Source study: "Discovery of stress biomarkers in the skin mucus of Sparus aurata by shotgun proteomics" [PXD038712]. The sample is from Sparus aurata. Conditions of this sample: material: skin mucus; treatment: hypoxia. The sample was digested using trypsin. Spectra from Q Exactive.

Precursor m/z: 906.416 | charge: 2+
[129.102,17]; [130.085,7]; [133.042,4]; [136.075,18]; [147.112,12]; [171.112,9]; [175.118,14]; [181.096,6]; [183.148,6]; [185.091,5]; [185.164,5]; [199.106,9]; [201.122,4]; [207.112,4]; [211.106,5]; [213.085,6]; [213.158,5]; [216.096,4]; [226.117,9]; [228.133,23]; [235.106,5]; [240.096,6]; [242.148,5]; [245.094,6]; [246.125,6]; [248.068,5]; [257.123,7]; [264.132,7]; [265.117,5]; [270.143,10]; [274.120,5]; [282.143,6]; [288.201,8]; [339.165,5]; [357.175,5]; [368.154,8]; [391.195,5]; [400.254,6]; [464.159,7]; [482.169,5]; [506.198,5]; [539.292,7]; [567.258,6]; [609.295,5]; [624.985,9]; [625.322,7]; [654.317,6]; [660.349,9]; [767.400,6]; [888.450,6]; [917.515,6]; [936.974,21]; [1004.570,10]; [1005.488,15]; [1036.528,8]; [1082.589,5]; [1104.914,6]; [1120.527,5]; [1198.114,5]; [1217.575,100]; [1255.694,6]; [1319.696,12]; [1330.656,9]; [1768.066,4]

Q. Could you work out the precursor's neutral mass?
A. M = (m/z − 1.00728) × 2 = 1810.817 Da.

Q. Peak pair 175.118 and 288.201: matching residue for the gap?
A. The match is leucine or isoleucine (L/I): gap 113.083, residue mass 113.084.

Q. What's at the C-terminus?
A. Residue: arginine (R).

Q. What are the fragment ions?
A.
- 175.118: y1
- 288.201: y2
- 1005.488: y8
- 1120.527: y9
- 1217.575: y10
- 609.295: y10^2
- 1330.656: y11
- 235.106: b2
- 482.169: b4
- 464.159: b4-H2O
- 207.112: a2
- 133.042: immonium C(cam)

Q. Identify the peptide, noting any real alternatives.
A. FSSC(cam)LPDSQELMEIR
Match confidence: 0.99
Could also be: none found

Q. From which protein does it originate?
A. Golgi-specific brefeldin A-resistance guanine nucleotide exchange factor 1 (GBF1, A0A671UFB0), residues 681 to 695.

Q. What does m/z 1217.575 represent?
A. Ion: y10. m/z: 1217.575. Corresponds to the last 10 residues (PDSQELMEIR), charge 1+.